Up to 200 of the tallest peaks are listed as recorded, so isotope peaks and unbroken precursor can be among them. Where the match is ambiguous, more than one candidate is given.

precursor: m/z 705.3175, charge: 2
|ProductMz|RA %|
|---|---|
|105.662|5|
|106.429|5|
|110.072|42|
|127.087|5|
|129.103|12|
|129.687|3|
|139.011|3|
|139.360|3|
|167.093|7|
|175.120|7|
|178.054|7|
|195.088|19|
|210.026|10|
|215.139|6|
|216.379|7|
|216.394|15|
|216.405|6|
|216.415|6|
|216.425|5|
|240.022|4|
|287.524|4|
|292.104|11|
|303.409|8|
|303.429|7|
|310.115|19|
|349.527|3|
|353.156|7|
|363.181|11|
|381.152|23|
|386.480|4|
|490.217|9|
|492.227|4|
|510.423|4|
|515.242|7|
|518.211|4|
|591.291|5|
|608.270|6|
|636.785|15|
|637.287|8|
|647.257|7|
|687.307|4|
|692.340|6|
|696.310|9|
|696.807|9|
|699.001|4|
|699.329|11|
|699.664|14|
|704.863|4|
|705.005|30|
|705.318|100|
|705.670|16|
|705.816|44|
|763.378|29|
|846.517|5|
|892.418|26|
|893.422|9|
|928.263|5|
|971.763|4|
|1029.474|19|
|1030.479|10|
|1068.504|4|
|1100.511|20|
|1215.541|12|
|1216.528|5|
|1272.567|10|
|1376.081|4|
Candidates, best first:
- HGDAHEATVEMGR [very strong, 99%]
Modifications: none | Precursor mass error: +3.6 ppm | Share of listed intensity explained: 68% | Bonds covered: 11 of 12 | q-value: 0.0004 | From protein: Diaminopimelate epimerase (dapF, A0A0S4KPH0) | Taxon: Candidatus Nitrospira | Precursor neutral mass: 1408.620 Da | Residues the ladder does not order: M11-G12
Fragment annotation: immonium H = 110.072 | a2 = 167.093 | y1 = 175.120 | b2 = 195.088 | b3-H2O = 292.104 | b3 = 310.115 | a4 = 353.156 | y3 = 363.181 | b4 = 381.152 | a5 = 490.217 | y4 = 492.227 | y9 2+ = 515.242 | b5 = 518.211 | y5 = 591.291 | y11 2+ = 608.270 | y12 2+ = 636.785 | y12 2+ isotope = 637.287 | b6 = 647.257 | y6 = 692.340 | precursor-H2O 2+ = 696.310 | precursor-H2O 2+ isotope = 696.807 | precursor 2+ = 705.318 | precursor 2+ isotope = 705.816 | y7 = 763.378 | y8 = 892.418 | y8 isotope = 893.422 | y9 = 1029.474 | y9 isotope = 1030.479 | y10 = 1100.511 | y11 = 1215.541 | y12 = 1272.567

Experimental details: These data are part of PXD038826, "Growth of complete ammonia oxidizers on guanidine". Sample origin: Candidatus Nitrospira inopinata. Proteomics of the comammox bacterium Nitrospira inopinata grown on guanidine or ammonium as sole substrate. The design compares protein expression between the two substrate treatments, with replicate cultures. The digesting enzyme was trypsin. Acquired on Q Exactive HF with HCD.